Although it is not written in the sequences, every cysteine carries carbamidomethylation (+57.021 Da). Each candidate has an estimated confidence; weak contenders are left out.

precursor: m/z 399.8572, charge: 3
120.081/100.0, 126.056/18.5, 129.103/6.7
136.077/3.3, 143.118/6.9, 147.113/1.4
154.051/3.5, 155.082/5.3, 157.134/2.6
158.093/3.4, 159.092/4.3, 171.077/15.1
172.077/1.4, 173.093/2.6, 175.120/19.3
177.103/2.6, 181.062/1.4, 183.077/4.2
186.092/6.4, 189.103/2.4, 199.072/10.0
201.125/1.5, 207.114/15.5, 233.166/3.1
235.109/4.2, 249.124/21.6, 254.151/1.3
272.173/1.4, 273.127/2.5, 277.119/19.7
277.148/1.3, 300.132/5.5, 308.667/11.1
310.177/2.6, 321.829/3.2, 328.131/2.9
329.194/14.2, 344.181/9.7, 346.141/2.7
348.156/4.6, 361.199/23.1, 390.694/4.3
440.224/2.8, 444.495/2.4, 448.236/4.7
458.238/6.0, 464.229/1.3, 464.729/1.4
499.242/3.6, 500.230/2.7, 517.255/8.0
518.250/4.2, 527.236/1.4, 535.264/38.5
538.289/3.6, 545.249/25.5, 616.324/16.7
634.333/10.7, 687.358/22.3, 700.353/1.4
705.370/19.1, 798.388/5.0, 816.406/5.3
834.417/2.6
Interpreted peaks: 175.12 (y1) | 361.20 (y2) | 448.24 (y3) | 535.26 (y4) | 634.33 (y5) | 705.37 (y6) | 834.42 (y7) | 158.09 (y1-NH3) | 517.26 (y4-H2O) | 616.32 (y5-H2O) | 308.67 (y5-H2O++) | 687.36 (y6-H2O) | 344.18 (y6-H2O++) | 816.41 (y7-H2O) | 199.07 (b2-H2O) | 346.14 (b3-H2O) | 207.11 (int. SF-CO) | 235.11 (int. SF) | 249.12 (int. FE-CO) | 277.12 (int. FE) | 348.16 (int. FEA) | 120.08 (imm. F) | 159.09 (imm. W)
Assignment: ESFEAVSSWR, 0.99
Formula: C53H76N14O18; Precursor error: +3.0 ppm; Explained intensity: 67%; Protein: Ras-related protein Rab-23 (RAB23, Q9ULC3); Position in protein: 95-104; Protein's organism: Homo sapiens; Order not shown by the fragments: E1-F3

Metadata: The material is from Homo sapiens. Proteolytic enzyme: trypsin. Precursor fragmentation: HCD.